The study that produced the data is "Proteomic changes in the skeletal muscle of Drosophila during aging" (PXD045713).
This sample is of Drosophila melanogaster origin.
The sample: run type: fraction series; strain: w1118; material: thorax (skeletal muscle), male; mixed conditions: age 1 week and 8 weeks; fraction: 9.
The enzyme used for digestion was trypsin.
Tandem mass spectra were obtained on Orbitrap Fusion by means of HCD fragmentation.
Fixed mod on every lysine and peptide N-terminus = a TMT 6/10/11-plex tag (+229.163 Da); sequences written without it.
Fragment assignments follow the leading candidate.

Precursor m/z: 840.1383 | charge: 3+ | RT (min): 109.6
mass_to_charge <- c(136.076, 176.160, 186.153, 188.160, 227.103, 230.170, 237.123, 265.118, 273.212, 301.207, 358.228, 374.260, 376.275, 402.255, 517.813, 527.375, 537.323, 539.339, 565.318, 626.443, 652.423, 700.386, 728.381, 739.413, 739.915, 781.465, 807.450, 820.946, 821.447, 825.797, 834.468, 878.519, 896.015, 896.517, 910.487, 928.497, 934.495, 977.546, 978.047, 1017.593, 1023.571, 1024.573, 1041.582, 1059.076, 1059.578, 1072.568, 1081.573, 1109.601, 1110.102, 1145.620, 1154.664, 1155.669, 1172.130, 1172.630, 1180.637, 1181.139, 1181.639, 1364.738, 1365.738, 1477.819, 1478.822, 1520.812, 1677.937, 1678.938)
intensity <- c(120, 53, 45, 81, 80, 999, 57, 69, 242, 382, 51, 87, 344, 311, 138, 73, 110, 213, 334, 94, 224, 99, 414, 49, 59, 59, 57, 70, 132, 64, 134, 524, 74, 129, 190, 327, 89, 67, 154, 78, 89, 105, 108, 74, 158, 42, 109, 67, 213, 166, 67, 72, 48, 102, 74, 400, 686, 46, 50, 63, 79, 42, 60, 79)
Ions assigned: 376.275 is y1; 539.339 is y2; 652.423 is y3; 781.465 is y4; 878.519 is y5; 517.813 is y6(2+); 1364.738 is y9; 1477.819 is y10; 739.413 is y10(2+); 1677.937 is y12; 896.015 is y13(2+); 977.546 is y14(2+); 1059.076 is y15(2+); 1109.601 is y16(2+); 301.207 is b1; 402.255 is b2; 565.318 is b3; 728.381 is b4; 928.497 is b6; 1041.582 is b7; 1154.664 is b8; 820.946 is b12(2+); 1017.593 is y6-NH3; 910.487 is b6-H2O; 1023.571 is b7-H2O; 273.212 is a1; 374.260 is a2; 537.323 is a3; 700.386 is a4; 834.468 is prec-NH3(3+); 227.103 is int(PE); 237.123 is int(TY-CO); 265.118 is int(TY); 136.076 is Imm-Y; 230.170 is tag ion; 739.915 is y10(2+) isotope; 821.447 is b12(2+) isotope; 896.517 is y13(2+) isotope; 978.047 is y14(2+) isotope; 1024.573 is b7-H2O isotope; 1059.578 is y15(2+) isotope; 1155.669 is b8 isotope; 1365.738 is y9 isotope; 1478.822 is y10 isotope; 1678.938 is y12 isotope
Hits:
1. ATYYLSILNSERPELYK | 0.99
Mods: only the fixed ones
Molecular formula: C111[13C]8H186N24[15N]2O33
Theoretical neutral mass: 2517.3885 Da
Bonds covered: 14 of 16
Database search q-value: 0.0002
Precursor neutral mass: 2517.393 Da
Residues whose order the peaks leave open: N9-E11